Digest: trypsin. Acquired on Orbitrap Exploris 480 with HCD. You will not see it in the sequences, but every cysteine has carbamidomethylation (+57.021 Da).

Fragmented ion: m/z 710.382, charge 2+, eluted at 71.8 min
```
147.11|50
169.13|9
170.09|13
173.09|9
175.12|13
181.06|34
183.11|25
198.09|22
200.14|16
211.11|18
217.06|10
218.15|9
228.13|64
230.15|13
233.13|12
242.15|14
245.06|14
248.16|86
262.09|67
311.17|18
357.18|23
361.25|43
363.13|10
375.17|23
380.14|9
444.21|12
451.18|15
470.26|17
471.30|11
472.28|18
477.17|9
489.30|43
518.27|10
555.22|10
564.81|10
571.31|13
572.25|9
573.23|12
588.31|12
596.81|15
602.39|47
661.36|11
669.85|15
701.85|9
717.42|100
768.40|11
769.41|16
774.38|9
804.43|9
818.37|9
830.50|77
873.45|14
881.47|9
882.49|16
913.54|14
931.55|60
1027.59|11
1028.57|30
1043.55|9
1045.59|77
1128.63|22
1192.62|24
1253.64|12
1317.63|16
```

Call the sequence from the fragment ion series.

Charge 2+ and m/z 710.382 put the neutral mass of the precursor at 1418.749 Da.

y-ion ladder, read starting at the C-terminus, from H2O plus a proton (19.018):
y1 147.11: +128.09 = K
y2 248.16: +101.05 = T
y3 361.25: +113.09 = L/I
y4 489.30: +128.05 = Q
y5 602.39: +113.09 = L/I
y6 717.42: +115.03 = D
y7 830.50: +113.08 = L/I
y8 931.55: +101.05 = T
y9 1045.59: +114.04 = N
y10 1192.62: +147.03 = M(+15.99)
From the final y ion to the full peptide (MH+): 227.14 = a gap that may be A + R, or L/I + N, or Q + V (this step gives no order)

b series, N-terminal end first, starting from the mass of a proton (1.007):
b2 228.13: +227.12 = a gap that may be A + R, or L/I + N, or Q + V (this step gives no order)
b3 375.17: +147.04 = M(+15.99)
b 818.37: +443.20 = a gap, left open

These singly charged ions give only part of the sequence: {227.12}M[+15.9949]NTLDLQLTK. Any L could be I.

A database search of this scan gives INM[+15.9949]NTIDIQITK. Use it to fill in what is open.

227.12: IN, 227.127 by calculation
Its calculated mass is 1418.744 Da, and the precursor gives 1418.749.

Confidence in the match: confident
Assigned peaks:
147.11 → y(1)
200.14 → a(2)
211.11 → b(2)-17
228.13 → b(2)
230.15 → y(2)-18
242.15 → int(IQ)
248.16 → y(2)
262.09 → int(NM[+15.9949])
311.17 → b(3)-64
357.18 → int(DIQ)
361.25 → y(3)
375.17 → b(3)
470.26 → int(IDIQ)
471.30 → y(4)-18
472.28 → y(4)-17
477.17 → int(NM[+15.9949]NT)
489.30 → y(4)
572.25 → b(5)-18
573.23 → b(5)-17
588.31 → y(10)-17(2+)
596.81 → y(10)(2+)
602.39 → y(5)
717.42 → y(6)
818.37 → b(7)
830.50 → y(7)
913.54 → y(8)-18
931.55 → y(8)
1027.59 → y(9)-18
1028.57 → y(9)-17
1045.59 → y(9)
1128.63 → y(10)-64
1192.62 → y(10)